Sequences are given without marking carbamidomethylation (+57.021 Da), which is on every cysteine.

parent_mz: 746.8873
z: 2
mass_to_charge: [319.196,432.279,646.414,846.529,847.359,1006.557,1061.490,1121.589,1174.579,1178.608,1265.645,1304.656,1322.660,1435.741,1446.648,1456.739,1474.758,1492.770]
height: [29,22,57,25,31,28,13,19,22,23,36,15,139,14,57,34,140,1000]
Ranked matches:
  GLGSGDCTVK(hib)IATK (confidence 90%)
Modified residues: hydroxyisobutyrylation on K10; Molecular formula: C62H109N17O23S; Precursor mass error: -0.2 ppm; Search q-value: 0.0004; From protein: Aflatoxin B1 aldehyde reductase member 2 (Akr7a2, Q8CG76); Residues: 100-113; Taxon: Mus musculus; Neutral mass: 1491.760 Da; Residues whose order the peaks leave open: T8-V9, A12-K14
Peak annotations: 319.196 is y(3) | 432.279 is y(4) | 646.414 is y(5) | 846.529 is y(7) | 1006.557 is y(8) | 1121.589 is y(9) | 1178.608 is y(10) | 1265.645 is y(11) | 1322.660 is y(12) | 1435.741 is y(13) | 847.359 is b(9) | 1061.490 is b(10) | 1174.579 is b(11) | 1304.656 is y(12)-H2O | 1492.770 is precursor

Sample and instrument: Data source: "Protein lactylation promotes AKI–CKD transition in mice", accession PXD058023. The biological source of the sample is Mus musculus. Sample conditions: material: kidney. The protease used was trypsin. The peptides were measured on timsTOF Pro. These are deconvoluted peaks, so an ion of higher charge, the precursor included, can appear at its 1+ m/z.